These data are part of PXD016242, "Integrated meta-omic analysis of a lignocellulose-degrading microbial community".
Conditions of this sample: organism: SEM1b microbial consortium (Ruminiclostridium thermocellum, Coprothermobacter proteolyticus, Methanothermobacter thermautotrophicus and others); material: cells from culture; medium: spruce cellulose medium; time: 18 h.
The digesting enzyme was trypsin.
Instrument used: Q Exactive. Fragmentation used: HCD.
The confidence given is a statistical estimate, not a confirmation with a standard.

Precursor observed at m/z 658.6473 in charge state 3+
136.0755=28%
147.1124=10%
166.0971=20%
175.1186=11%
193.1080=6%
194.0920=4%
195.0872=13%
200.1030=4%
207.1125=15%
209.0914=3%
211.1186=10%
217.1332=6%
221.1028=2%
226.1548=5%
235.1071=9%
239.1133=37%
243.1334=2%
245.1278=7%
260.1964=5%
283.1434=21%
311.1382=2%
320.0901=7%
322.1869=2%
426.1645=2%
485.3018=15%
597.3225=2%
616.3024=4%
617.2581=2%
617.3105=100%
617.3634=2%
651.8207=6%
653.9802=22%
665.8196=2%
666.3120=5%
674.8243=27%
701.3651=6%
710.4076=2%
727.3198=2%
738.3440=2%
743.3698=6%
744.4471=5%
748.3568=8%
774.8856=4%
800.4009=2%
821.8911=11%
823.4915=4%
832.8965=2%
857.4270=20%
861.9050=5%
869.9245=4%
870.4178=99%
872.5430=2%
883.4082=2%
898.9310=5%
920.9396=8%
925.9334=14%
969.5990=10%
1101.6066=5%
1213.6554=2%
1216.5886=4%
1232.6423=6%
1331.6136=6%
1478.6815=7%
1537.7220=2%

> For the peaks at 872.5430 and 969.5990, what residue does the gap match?
It works out to 97.0560, which fits proline (P) (residue mass 97.0528).

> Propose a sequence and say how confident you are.
FYDM[Oxidation]GMEDPKELELLK
Chance of being right: 90%
Not ruled out: FYDMGM[Oxidation]EDPKELELLK, 10%
The doubt is over which residue is modified.

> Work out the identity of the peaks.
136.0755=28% immonium Y
147.1124=10% y1
166.0971=20% unknown
175.1186=11% unknown
193.1080=6% unknown
194.0920=4% unknown
195.0872=13% unknown
200.1030=4% unknown
207.1125=15% unknown
209.0914=3% unknown
211.1186=10% unknown
217.1332=6% unknown
221.1028=2% unknown
226.1548=5% unknown
235.1071=9% unknown
239.1133=37% unknown
243.1334=2% unknown
245.1278=7% unknown
260.1964=5% y2
283.1434=21% a2
311.1382=2% b2
320.0901=7% unknown
322.1869=2% unknown
426.1645=2% b3
485.3018=15% y8++
597.3225=2% unknown
616.3024=4% unknown
617.2581=2% unknown
617.3105=100% unknown
617.3634=2% unknown
651.8207=6% unknown
653.9802=22% unknown
665.8196=2% unknown
666.3120=5% unknown
674.8243=27% unknown
701.3651=6% y12++
710.4076=2% unknown
727.3198=2% unknown
738.3440=2% unknown
743.3698=6% unknown
744.4471=5% y6
748.3568=8% unknown
774.8856=4% y13++
800.4009=2% unknown
821.8911=11% unknown
823.4915=4% unknown
832.8965=2% unknown
857.4270=20% unknown
861.9050=5% unknown
869.9245=4% unknown
870.4178=99% unknown
872.5430=2% y7
883.4082=2% unknown
898.9310=5% unknown
920.9396=8% unknown
925.9334=14% unknown
969.5990=10% y8
1101.6066=5% unknown
1213.6554=2% y10
1216.5886=4% unknown
1232.6423=6% unknown
1331.6136=6% unknown
1478.6815=7% unknown
1537.7220=2% unknown

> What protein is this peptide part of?
Pyrophosphate--fructose 6-phosphate 1-phosphotransferase (pfp, L7VQ55, Thermoclostridium stercorarium), residues 55 to 70.

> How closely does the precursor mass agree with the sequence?
Expected m/z 658.6460; deviation +2.0 ppm.

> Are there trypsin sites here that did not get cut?
1: after K10.